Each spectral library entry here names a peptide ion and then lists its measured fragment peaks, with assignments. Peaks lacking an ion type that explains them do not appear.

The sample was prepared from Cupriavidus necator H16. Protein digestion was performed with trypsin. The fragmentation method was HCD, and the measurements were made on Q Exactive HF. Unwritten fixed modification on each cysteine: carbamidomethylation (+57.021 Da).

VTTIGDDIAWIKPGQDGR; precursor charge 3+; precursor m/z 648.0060
159.092[9] "imm. W";
173.129[44] "a2";
175.119[11] "y1";
183.113[21] "b2-H2O";
185.092[11] "int. TT-H2O";
185.129[6] "int. IA";
187.144[40] "int. TI-CO";
201.124[32] "b2";
203.103[5] "int. TT";
215.139[13] "int. TI";
232.140[36] "y2";
258.124[5] "int. AW";
284.160[42] "b3-H2O";
288.083[7] "int. GDD";
379.201[5] "y7++";
401.167[10] "int. IGDD";
528.783[7] "y9++";
564.302[12] "y10++";
620.842[11] "y11++";
629.300[100] "y6";
678.356[12] "y12++";
735.872[13] "y13++";
757.395[46] "y7";
764.381[88] "y14++";
820.924[32] "y15++";
870.480[32] "y8";
871.446[38] "y16++";
921.973[10] "y17++";
1056.559[26] "y9";
1127.596[23] "y10";
1527.751[5] "y14"
Estimated confidence: very strong, 99%

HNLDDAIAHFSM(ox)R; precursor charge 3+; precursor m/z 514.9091
110.072[100] "imm. H";
120.081[11] "imm. F";
157.134[4] "int. AI-CO";
175.119[6] "y1";
185.128[3] "int. AI";
200.140[9] "int. NL-CO";
201.124[4] "int. LD-CO";
209.104[6] "int. AH";
228.135[5] "int. NL";
229.119[3] "int. LD";
235.083[4] "b2-NH3";
252.109[17] "b2";
315.161[12] "y5-CH4SO++";
345.188[8] "y3-CH4SO";
347.161[15] "y5++";
350.680[4] "y6-CH4SO++";
382.679[6] "y6++";
409.186[7] "y3";
442.740[3] "y8-CH4SO++";
474.740[4] "y8++";
480.216[3] "b4";
492.257[23] "y4-CH4SO";
493.576[25] "precursor-CH4SO+++";
494.239[8] "b9++";
556.255[18] "y4";
595.247[11] "b5";
614.309[5] "y11-CH4SO++";
629.316[20] "y5-CH4SO";
638.291[4] "a6";
646.306[4] "y11++";
648.274[3] "b6-H2O";
649.258[3] "b6-NH3";
666.284[33] "b6";
671.332[5] "y12-CH4SO++";
693.314[12] "y5";
700.353[23] "y6-CH4SO";
703.329[4] "y12++";
751.373[3] "a7";
764.349[11] "y6";
779.367[12] "b7";
813.440[4] "y7-CH4SO";
850.406[15] "b8";
1114.530[5] "y10-CH4SO"
Estimated confidence: very strong, 99%

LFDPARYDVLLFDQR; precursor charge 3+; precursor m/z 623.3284
136.076[8] "imm. Y";
175.119[14] "y1";
185.165[4] "int. VL-CO";
199.180[5] "int. LL-CO";
213.160[5] "int. VL";
227.176[4] "int. LL";
233.165[42] "a2";
261.160[12] "b2";
263.103[3] "int. FD";
286.152[4] "y2-NH3";
303.178[65] "y2";
376.187[7] "b3";
418.204[7] "y3";
565.273[23] "y4";
603.289[10] "int. PARYD";
678.357[23] "y5";
702.358[4] "int. PARYDV";
746.899[100] "y12++";
791.441[9] "y6";
795.904[4] "y13-NH3++";
804.412[30] "y13++";
877.948[16] "y14++";
978.468[17] "b8";
1077.536[14] "b9";
1190.621[26] "b10"
Estimated confidence: very strong, 99%

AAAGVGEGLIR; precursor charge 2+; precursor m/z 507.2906
72.082[72] "imm. V";
84.045[12] "imm. E-H2O";
86.097[100] "imm. L/I";
102.055[22] "imm. E";
115.087[33] "a2";
129.102[17] "int. GV-CO";
143.082[60] "b2";
157.097[6] "int. GV";
175.119[22] "y1";
200.103[8] "int. AAG";
214.119[14] "b3";
228.134[10] "int. AGV";
271.140[23] "b4";
271.177[10] "y2-NH3";
288.203[5] "y2";
299.172[10] "int. AAGV";
458.309[22] "y4";
587.352[12] "y5";
644.373[96] "y6";
743.440[12] "y7";
800.464[31] "y8";
871.502[19] "y9"
Estimated confidence: very strong, 99%